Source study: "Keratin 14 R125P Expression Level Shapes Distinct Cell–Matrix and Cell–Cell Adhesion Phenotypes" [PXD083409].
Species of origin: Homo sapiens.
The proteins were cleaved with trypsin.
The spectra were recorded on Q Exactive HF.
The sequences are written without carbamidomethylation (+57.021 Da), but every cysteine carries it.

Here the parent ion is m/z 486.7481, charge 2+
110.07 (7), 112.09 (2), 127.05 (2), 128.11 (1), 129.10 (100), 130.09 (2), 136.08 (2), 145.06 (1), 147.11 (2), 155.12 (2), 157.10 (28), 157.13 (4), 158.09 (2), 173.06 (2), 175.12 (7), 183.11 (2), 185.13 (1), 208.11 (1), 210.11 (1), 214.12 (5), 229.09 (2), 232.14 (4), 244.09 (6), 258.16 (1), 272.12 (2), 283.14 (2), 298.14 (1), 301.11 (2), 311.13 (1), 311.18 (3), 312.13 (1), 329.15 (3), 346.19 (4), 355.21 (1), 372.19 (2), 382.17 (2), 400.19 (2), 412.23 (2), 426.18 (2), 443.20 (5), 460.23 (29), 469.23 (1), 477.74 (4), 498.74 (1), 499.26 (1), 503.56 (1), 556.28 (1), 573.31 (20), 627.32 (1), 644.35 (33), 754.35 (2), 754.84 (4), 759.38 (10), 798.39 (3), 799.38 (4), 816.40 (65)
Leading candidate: GVGDAINNGR
Probability: 99%
Modifications: none
Formula: C38H65N15O15
Theoretical neutral mass: 971.4785 Da
Matched intensity: 87%
Source protein: Laminin subunit alpha-3 (LAMA3, Q16787)
Taxon: Homo sapiens
Residues the ladder does not order: G1-V2
Annotation:
110.07 7 ?
112.09 2 immonium R-NH3
127.05 2 ?
128.11 1 ?
129.10 100 a2
130.09 2 ?
136.08 2 ?
145.06 1 internal GD-CO
147.11 2 ?
155.12 2 ?
157.10 28 b2
157.13 4 internal AI-CO
158.09 2 y1-NH3
173.06 2 internal GD
175.12 7 y1
183.11 2 ?
185.13 1 internal AI
208.11 1 ?
210.11 1 ?
214.12 5 b3
229.09 2 internal NN
232.14 4 y2
244.09 6 internal GDA
258.16 1 ?
272.12 2 internal VGD
283.14 2 ?
298.14 1 ?
301.11 2 ?
311.13 1 ?
311.18 3 ?
312.13 1 ?
329.15 3 b4
346.19 4 y3
355.21 1 ?
372.19 2 a5
382.17 2 b5-H2O
400.19 2 b5
412.23 2 ?
426.18 2 ?
443.20 5 y4-NH3
460.23 29 y4
469.23 1 ?
477.74 4 parent-H2O++
498.74 1 ?
499.26 1 ?
503.56 1 ?
556.28 1 y5-NH3
573.31 20 y5
627.32 1 y6-NH3
644.35 33 y6
754.35 2 ?
754.84 4 ?
759.38 10 y7
798.39 3 ?
799.38 4 y8-NH3
816.40 65 y8